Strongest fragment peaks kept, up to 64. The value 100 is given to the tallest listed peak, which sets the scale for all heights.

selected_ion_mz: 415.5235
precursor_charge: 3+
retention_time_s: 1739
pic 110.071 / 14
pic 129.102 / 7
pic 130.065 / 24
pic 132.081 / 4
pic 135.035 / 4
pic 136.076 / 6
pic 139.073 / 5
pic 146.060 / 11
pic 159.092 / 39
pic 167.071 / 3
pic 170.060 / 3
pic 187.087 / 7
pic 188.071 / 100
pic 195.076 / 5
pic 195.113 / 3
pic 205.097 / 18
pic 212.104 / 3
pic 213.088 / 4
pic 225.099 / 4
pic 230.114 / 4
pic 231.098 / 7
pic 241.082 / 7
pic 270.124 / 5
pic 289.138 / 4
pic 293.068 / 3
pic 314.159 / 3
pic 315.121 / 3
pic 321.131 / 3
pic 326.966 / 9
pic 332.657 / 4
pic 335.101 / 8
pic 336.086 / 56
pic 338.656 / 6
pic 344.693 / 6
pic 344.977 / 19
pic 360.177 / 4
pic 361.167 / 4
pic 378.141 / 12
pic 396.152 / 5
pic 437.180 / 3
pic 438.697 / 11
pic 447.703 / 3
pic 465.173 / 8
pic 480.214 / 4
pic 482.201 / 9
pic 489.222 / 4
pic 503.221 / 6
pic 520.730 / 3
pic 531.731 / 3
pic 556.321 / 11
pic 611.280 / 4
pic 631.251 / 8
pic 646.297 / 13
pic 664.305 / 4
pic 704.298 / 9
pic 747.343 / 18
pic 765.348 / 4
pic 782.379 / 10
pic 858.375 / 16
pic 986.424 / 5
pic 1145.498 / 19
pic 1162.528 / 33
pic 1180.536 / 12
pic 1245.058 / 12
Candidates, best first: {"EEHSKATQEW": "very likely"}
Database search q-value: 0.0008 | Order taken from the database: E1-H3, S4-K5, A6-E9
Annotated peaks:
110.07,imm(H)
159.09,imm(W)
187.09,y(1)-18
205.10,y(1)
231.10,a(2)
241.08,b(2)-18
332.66,b(6)-18^2+
378.14,b(3)-18
396.15,b(3)
447.70,b(8)-17^2+
465.17,b(4)-18
520.73,b(9)^2+
611.28,b(5)
664.31,b(6)-18
765.35,b(7)-18

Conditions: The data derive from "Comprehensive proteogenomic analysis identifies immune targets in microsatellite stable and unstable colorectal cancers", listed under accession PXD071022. Organism(s): Homo sapiens. Sample details: material: primary tumor tissue (large intestine); clinical group: colorectal adenocarcinoma; extract: HLA class I peptides (W6/32 immunoprecipitation). Take into account that no protease digestion was applied to these peptides. Measurements were performed with Orbitrap Ascend as the instrument.